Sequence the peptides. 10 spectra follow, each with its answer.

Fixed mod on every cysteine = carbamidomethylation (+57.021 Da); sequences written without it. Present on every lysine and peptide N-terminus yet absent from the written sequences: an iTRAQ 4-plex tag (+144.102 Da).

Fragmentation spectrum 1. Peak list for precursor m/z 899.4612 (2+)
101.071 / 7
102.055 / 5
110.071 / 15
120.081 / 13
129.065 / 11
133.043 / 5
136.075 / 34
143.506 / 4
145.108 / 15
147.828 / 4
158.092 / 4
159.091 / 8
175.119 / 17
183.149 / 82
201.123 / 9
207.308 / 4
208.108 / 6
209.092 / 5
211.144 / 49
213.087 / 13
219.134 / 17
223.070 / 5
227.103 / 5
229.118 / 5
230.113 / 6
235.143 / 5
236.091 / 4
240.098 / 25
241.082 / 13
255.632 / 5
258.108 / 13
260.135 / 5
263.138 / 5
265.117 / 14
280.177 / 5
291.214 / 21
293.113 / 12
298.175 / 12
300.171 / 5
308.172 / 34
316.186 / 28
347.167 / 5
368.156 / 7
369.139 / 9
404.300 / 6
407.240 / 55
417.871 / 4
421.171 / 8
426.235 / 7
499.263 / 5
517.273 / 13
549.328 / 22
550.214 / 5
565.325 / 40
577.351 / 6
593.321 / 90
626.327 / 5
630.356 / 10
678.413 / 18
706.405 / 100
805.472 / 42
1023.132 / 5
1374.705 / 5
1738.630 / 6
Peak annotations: 219.134 y2+, 316.186 y3+, 308.172 b1+, 407.240 b2+, 593.321 b3+, 706.405 b4+, 805.472 b5+, 201.123 y2-H2O+, 298.175 y3-H2O+, 426.235 y4-H2O+, 280.177 a1+, 565.325 a3+, 678.413 a4+, 183.149 internal-PL-CO, 211.144 internal-PL, 230.113 internal-EQ-CO, 235.143 internal-VY-CO, 240.098 internal-EQ-H2O, 258.108 internal-EQ, 263.138 internal-VY, 265.117 internal-YE-CO, 293.113 internal-YE, 300.171 internal-WL, 421.171 internal-YEQ, 550.214 internal-YEQE, 101.071 Imm-Q, 102.055 Imm-E, 136.075 Imm-Y, 159.091 Imm-W, 145.108 cleaved tag
Proposed sequence: YVWLVYEQEQPLS, 99%
Precursor error: -1.6 ppm
Backbone bonds with an ion: 7 of 12
Neutral mass: 1796.908 Da

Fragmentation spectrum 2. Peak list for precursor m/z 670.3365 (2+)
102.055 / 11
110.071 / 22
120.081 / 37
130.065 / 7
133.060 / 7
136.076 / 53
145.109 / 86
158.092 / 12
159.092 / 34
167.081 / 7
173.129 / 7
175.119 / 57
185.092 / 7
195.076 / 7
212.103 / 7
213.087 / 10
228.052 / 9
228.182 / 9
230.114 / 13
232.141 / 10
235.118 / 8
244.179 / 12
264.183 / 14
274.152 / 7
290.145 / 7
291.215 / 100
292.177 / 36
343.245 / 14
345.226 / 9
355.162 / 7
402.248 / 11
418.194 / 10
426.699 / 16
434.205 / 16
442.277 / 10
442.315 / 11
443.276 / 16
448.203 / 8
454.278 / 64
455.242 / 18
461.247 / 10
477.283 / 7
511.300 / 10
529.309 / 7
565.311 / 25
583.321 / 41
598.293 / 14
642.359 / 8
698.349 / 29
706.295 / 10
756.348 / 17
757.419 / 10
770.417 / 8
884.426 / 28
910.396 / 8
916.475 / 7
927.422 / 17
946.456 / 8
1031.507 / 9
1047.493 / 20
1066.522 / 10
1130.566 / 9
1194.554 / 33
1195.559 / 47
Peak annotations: 291.215 y1+, 454.278 y2+, 583.321 y3+, 698.349 y4+, 884.426 y5+, 1047.493 y6+, 292.177 b1+, 455.242 b2+, 756.348 b4+, 565.311 y3-H2O+, 434.205 y5-NH3++, 264.183 a1+, 102.055 Imm-E, 120.081 Imm-F, 136.076 Imm-Y, 159.092 Imm-W, 145.109 cleaved tag
Proposed sequence: FYWDEYK selected as M+1, 99%
Backbone bonds with an ion: 6 of 6
Neutral mass: 1338.658 Da (M+1 peak)

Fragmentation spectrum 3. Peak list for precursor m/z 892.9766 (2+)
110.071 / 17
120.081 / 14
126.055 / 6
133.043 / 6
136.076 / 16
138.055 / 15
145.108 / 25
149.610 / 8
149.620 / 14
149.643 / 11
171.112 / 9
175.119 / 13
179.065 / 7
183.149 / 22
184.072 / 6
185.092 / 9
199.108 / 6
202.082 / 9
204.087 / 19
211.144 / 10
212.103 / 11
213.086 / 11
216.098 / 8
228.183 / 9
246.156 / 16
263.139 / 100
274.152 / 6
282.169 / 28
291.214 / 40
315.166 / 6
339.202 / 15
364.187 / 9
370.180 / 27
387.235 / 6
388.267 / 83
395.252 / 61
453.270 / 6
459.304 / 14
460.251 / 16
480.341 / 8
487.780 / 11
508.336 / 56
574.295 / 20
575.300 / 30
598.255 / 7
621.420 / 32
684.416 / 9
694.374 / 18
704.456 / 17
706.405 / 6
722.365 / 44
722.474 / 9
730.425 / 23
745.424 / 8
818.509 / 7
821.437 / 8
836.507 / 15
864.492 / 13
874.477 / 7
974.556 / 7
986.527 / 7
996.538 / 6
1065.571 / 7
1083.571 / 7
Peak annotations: 263.139 y2+, 364.187 y3+, 282.169 b1+, 395.252 b2+, 508.336 b3+, 621.420 b4+, 722.474 b5+, 836.507 b6+, 996.538 b7+, 1083.571 b8+, 704.456 b5-H2O+, 818.509 b6-H2O+, 1065.571 b8-H2O+, 480.341 a3+, 339.202 internal-PIQ, 110.071 Imm-H, 120.081 Imm-F, 133.043 Imm-C(cam), 145.108 cleaved tag
Proposed sequence: HIILTNCSPIQTPF, 99%
Precursor error: -1.5 ppm
Backbone bonds with an ion: 10 of 13
Neutral mass: 1783.939 Da

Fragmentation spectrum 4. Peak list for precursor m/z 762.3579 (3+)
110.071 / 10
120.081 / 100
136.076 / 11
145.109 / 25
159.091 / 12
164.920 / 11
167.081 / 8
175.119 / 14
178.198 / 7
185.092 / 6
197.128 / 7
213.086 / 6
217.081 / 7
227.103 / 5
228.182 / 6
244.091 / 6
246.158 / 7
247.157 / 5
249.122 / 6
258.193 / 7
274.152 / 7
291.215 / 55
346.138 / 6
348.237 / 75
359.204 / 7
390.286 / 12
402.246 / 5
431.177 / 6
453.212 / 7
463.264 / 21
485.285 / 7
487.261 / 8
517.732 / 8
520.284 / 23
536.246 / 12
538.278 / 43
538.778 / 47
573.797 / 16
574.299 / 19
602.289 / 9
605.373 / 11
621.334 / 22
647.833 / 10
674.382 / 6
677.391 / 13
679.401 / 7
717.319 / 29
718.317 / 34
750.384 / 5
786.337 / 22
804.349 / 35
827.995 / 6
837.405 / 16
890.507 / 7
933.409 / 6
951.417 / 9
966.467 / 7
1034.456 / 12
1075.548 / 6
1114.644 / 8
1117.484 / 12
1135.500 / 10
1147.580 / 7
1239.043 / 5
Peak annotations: 291.215 y1+, 348.237 y2+, 463.264 y3+, 520.284 y4+, 621.334 y5+, 750.384 y6+, 837.405 y7+, 258.193 b1+, 487.261 b3+, 602.289 b4+, 717.319 b5+, 804.349 b6+, 951.417 b7+, 966.467 y8-H2O+, 786.337 b6-H2O+, 933.409 b7-H2O+, 1034.456 b8-H2O+, 1135.500 b9-H2O+, 574.299 a4+, 217.081 internal-SE, 249.122 internal-FT, 120.081 Imm-F, 145.109 cleaved tag, 718.317 b5+ isotope
Proposed sequence: INDDDSFTTFFSETGN[+0.9840]GK selected as M+1, 90%
Backbone bonds with an ion: 13 of 17
Neutral mass: 2284.052 Da (M+1 peak)

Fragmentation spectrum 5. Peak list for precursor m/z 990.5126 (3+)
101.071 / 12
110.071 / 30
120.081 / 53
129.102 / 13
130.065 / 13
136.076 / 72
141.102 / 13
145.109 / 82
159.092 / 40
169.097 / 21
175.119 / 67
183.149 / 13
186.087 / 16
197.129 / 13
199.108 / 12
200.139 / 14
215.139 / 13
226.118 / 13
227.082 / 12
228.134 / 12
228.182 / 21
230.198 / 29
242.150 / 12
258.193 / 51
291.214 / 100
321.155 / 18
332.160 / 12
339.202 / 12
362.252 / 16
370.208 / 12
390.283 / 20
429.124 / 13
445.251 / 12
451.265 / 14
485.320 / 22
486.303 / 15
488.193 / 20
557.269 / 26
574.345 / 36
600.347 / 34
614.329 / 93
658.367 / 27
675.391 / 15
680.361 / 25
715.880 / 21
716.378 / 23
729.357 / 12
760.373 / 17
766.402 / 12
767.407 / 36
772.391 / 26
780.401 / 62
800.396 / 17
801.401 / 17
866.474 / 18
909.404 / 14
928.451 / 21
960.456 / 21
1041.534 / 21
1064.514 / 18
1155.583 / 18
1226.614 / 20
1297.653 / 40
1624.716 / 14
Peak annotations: 175.119 y1+, 451.265 y3+, 614.329 y4+, 729.357 y5+, 800.396 y6+, 928.451 y7+, 1041.534 y8+, 1155.583 y9+, 1226.614 y10+, 1297.653 y11+, 258.193 b1+, 485.320 b3+, 600.347 b4+, 772.391 b6+, 680.361 b9++, 715.880 b10++, 780.401 b11++, 321.155 y2-NH3+, 230.198 a1+, 186.087 internal-AN, 200.139 internal-LN-CO, 228.134 internal-LN, 242.150 internal-IQ, 370.208 internal-IAAN, 445.251 internal-GDK, 101.071 Imm-Q, 136.076 Imm-Y, 159.092 Imm-W, 145.109 cleaved tag, 716.378 b10++ isotope, 801.401 y6+ isotope
Proposed sequence: LLNN[+0.9840]GDKWEAEIAANIQADYLYR, 85%; else LLN[+0.9840]NGDKWEAEIAANIQADYLYR, 15%
Precursor error: -0.5 ppm
Backbone bonds with an ion: 17 of 22
Neutral mass: 2968.516 Da

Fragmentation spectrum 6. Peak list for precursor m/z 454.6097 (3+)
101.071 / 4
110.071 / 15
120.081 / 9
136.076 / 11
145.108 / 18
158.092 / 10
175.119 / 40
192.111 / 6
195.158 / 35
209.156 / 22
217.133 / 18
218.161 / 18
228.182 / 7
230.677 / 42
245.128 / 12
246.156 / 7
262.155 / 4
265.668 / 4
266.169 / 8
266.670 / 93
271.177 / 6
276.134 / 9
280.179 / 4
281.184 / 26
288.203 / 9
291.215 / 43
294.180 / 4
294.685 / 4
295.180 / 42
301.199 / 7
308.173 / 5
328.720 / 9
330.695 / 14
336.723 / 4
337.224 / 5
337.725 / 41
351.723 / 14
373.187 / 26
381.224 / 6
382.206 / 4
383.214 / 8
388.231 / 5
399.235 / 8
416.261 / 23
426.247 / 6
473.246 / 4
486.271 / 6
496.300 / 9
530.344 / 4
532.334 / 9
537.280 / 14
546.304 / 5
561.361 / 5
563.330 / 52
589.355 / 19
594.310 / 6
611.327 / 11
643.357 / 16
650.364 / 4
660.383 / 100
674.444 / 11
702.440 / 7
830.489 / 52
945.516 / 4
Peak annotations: 175.119 y1+, 288.203 y2+, 416.261 y3+, 563.330 y4+, 660.383 y5+, 330.695 y5++, 830.489 y7+, 945.516 y8+, 209.156 b1++, 532.334 b2+, 266.670 b2++, 589.355 b3+, 295.180 b3++, 702.440 b4+, 351.723 b4++, 158.092 y1-NH3+, 271.177 y2-NH3+, 399.235 y3-NH3+, 546.304 y4-NH3+, 643.357 y5-NH3+, 561.361 a3+, 674.444 a4+, 217.133 internal-PF-CO, 245.128 internal-PF, 276.134 internal-FQ, 373.187 internal-PFQ, 486.271 internal-IPFQ, 101.071 Imm-Q, 120.081 Imm-F, 145.108 cleaved tag
Proposed sequence: KN[+0.9840]GIPFQLR, 99%
Precursor error: +0.2 ppm
Backbone bonds with an ion: 8 of 8
Neutral mass: 1360.807 Da

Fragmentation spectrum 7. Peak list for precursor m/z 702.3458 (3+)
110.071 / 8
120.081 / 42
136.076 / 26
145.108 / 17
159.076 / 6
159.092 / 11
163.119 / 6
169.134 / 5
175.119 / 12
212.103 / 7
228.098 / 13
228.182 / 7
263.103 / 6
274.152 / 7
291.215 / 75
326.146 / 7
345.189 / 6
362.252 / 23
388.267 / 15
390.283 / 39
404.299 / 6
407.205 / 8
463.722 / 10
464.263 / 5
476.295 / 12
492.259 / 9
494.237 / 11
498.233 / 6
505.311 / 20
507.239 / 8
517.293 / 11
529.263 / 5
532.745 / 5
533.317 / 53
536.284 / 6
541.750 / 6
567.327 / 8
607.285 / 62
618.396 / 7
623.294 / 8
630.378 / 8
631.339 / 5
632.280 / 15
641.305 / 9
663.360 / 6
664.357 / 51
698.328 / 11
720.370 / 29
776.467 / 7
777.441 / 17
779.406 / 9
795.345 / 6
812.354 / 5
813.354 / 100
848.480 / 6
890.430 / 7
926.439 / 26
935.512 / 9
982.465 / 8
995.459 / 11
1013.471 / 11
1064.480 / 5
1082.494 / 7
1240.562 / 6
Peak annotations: 291.215 y1+, 390.283 y2+, 505.311 y3+, 618.396 y4+, 776.467 y6+, 274.152 b1+, 345.189 b2+, 492.259 b3+, 607.285 b4+, 720.370 b5+, 982.465 b7+, 464.263 a3+, 120.081 Imm-F, 145.108 cleaved tag
Proposed sequence: EAFDLFDSDGSGTIDVK selected as M+1, 99%
Backbone bonds with an ion: 11 of 16
Neutral mass: 2104.016 Da (M+1 peak)

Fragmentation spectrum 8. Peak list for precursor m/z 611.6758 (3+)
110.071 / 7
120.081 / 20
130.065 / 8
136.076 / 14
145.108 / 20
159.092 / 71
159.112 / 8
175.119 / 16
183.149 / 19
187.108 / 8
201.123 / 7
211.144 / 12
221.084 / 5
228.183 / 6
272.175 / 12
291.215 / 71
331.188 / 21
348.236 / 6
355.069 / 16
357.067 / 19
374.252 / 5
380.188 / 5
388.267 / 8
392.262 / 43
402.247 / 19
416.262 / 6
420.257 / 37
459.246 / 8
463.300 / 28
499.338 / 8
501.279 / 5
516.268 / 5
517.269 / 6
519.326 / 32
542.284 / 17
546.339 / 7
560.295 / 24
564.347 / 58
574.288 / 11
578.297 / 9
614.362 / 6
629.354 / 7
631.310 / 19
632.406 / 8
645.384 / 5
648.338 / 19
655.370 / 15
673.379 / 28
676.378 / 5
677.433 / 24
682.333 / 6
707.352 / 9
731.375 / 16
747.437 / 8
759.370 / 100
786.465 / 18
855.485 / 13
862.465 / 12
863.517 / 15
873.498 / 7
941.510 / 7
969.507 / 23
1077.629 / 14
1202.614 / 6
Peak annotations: 291.215 y1+, 392.262 y2+, 463.300 y3+, 564.347 y4+, 677.433 y5+, 863.517 y6+, 501.279 y12+++, 331.188 b1+, 517.269 b2+, 574.288 b3+, 631.310 b4+, 759.370 b5+, 969.507 b7+, 374.252 y2-H2O+, 546.339 y4-H2O+, 731.375 a5+, 941.510 a7+, 183.149 internal-PL-CO, 211.144 internal-PL, 159.092 Imm-W, 145.108 cleaved tag
Proposed sequence: WWGGQPLWITATK selected as M+1, 99%
Backbone bonds with an ion: 11 of 12
Neutral mass: 1832.006 Da (M+1 peak)

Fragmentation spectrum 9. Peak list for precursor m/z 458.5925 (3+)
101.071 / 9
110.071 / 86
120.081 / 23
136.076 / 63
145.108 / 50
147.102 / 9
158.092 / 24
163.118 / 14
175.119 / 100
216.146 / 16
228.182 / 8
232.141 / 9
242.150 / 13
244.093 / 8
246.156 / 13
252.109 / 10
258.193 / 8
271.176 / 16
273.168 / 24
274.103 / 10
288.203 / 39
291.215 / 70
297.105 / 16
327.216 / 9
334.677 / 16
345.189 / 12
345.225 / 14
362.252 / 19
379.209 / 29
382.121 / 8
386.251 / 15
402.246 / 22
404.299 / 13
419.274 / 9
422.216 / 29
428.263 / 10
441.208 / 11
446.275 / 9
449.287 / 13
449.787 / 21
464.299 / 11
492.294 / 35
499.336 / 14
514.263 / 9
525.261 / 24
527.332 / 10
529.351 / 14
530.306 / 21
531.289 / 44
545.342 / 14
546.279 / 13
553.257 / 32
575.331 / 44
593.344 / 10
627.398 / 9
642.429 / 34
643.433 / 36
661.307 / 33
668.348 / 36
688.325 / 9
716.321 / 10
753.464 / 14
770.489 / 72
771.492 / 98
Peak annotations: 175.119 y1+, 288.203 y2+, 531.289 y4+, 668.348 y5+, 334.677 y5++, 216.146 b1+, 379.209 b2+, 492.294 b3+, 593.344 b4+, 158.092 y1-NH3+, 271.176 y2-NH3+, 514.263 y4-NH3+, 575.331 b4-H2O+, 464.299 a3+, 110.071 Imm-H, 136.076 Imm-Y, 145.108 cleaved tag
Proposed sequence: AYLTIHNELR, 99%
Precursor error: -2.0 ppm
Backbone bonds with an ion: 8 of 9
Neutral mass: 1372.756 Da

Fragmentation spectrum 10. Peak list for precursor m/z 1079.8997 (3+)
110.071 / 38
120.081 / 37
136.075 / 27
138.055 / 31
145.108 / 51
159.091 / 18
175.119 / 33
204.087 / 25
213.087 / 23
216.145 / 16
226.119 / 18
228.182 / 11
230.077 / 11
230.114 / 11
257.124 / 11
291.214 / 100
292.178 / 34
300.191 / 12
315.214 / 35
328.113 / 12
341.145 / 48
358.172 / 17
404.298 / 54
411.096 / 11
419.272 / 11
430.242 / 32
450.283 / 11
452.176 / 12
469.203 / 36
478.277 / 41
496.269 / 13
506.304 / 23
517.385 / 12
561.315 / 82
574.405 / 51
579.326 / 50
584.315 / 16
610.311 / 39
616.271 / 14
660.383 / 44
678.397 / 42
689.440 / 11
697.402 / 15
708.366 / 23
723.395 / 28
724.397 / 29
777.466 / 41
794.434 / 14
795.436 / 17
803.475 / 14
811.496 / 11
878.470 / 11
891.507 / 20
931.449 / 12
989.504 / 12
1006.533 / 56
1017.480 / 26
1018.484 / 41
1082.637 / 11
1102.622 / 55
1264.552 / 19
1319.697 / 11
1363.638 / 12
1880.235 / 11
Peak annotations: 291.214 y1+, 404.298 y2+, 517.385 y3+, 574.405 y4+, 689.440 y5+, 803.475 y6+, 1102.622 y9+, 216.145 b1+, 315.214 b2+, 478.277 b3+, 579.326 b4+, 678.397 b5+, 777.466 b6+, 891.507 b7+, 1006.533 b8+, 561.315 b4-H2O+, 660.383 b5-H2O+, 989.504 b8-NH3+, 450.283 a3+, 213.087 internal-DP, 230.077 internal-ND, 257.124 internal-QQ, 300.191 internal-TVV, 328.113 internal-DPD, 341.145 internal-PDQ, 469.203 internal-PDQQ, 616.271 internal-PDQQF, 120.081 Imm-F, 136.075 Imm-Y, 145.108 cleaved tag
Proposed sequence: AVYTVVNDPDQQFVVVTDPTTNDGILK selected as M+1, 85%; else AVYTVVNDPDQQ[+0.9840]FVVVTDPTTNDGILK, 5%; else AVYTVVNDPDQ[+0.9840]QFVVVTDPTTNDGILK, 5%
Backbone bonds with an ion: 15 of 26
Neutral mass: 3236.677 Da (M+1 peak)

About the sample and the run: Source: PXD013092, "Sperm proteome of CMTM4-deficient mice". Biological source: Mus musculus. Cmtm4 knockout mice made by CRISPR-Cas9 show male infertility. Sperm proteins from pooled knockout and wild-type mice were compared by iTRAQ-labelled quantitative proteomics. Proteins were proteolysed with trypsin. Tandem mass spectra were obtained on Q Exactive.